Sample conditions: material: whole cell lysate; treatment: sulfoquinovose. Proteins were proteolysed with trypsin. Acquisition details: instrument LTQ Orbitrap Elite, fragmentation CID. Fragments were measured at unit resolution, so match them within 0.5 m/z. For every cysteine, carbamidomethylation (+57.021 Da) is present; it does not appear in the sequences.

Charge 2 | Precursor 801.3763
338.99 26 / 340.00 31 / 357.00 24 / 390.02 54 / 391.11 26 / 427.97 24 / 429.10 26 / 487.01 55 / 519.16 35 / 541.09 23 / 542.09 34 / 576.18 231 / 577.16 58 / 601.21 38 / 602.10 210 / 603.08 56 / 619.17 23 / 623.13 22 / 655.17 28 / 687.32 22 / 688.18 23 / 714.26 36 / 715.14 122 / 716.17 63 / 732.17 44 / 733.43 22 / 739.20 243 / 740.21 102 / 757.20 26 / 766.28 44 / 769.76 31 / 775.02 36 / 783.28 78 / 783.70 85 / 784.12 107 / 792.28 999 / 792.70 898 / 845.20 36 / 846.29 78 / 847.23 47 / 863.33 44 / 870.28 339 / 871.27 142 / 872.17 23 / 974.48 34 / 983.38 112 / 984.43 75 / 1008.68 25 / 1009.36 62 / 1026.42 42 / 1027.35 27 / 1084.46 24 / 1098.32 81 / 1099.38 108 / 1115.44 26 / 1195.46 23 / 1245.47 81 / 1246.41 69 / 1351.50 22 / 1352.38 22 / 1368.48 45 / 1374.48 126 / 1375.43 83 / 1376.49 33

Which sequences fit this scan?
QVEFDIMYGEGVSK, probability 99%

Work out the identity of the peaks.
338.99: b3-H2O
340.00: b3-NH3
357.00: b3
390.02: y4
519.16: y5
576.18: y6
577.16: y6 isotope
601.21: b5-H2O
602.10: b5-NH3
603.08: b5-NH3 isotope
619.17: b5
623.13: y11^2
714.26: b6-H2O
715.14: b6-NH3
716.17: b6-NH3 isotope
732.17: b6
739.20: y7
740.21: y7 isotope
792.28: p-H2O^2
845.20: b7-H2O
846.29: b7-NH3
847.23: b7-NH3 isotope
863.33: b7
870.28: y8
871.27: y8 isotope
983.38: y9
984.43: y9 isotope
1009.36: b8-NH3
1026.42: b8
1027.35: b8 isotope
1098.32: y10
1195.46: b10-NH3
1245.47: y11
1246.41: y11 isotope
1351.50: b12-NH3
1352.38: b12-NH3 isotope
1368.48: b12
1374.48: y12
1375.43: y12 isotope

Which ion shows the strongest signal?
m/z 792.28 = p-H2O^2; the whole peptide after loss of water.

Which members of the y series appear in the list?
y4, y5, y6, y7, y8, y9, y10, y11 and y12.